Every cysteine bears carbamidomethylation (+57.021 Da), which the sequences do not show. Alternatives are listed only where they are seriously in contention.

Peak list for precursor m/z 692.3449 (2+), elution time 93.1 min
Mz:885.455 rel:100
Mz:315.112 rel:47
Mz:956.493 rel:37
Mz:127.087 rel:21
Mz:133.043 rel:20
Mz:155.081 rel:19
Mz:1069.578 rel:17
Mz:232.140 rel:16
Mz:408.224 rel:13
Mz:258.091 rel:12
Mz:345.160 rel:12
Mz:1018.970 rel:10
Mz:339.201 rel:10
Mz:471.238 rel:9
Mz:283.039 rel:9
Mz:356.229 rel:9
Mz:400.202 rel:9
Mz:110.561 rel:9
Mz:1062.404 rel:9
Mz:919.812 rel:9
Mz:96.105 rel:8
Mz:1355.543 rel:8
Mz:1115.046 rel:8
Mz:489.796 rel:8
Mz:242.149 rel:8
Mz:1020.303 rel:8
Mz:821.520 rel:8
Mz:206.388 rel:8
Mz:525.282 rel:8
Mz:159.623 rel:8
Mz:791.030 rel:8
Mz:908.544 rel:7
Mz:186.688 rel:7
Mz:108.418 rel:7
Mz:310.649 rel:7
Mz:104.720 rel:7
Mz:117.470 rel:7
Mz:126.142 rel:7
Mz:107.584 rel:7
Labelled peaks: y7 at 885.455; b3 at 315.112; y8 at 956.493; a2 at 127.087; imm(C(cam)) at 133.043; b2 at 155.081; y9 at 1069.578; y2 at 232.140; internal PC at 258.091; internal CLA at 345.160; internal PLQ at 339.201; internal LQ at 242.149; internal PLQW at 525.282
Best match: GPCLAPLQWEGR
Posterior probability: 90%
Elemental formula: C61H94N18O17S
Theoretical neutral mass: 1382.6765 Da
Error: -0.9 ppm
Share of listed intensity explained: 60%
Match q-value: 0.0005
From protein: Mammalian ependymin-related protein 1 (EPDR1, A0A671X211)
Location: 29-40

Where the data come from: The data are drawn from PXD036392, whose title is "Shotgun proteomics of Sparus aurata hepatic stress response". Sample source (organism): Sparus aurata. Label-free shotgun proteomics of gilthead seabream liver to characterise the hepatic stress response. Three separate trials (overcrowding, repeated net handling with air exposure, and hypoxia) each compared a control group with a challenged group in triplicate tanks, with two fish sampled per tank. Conditions of this sample: material: liver; trial: overcrowding; time: 54 days. Enzyme used for proteolysis: trypsin. These spectra were measured on Q Exactive.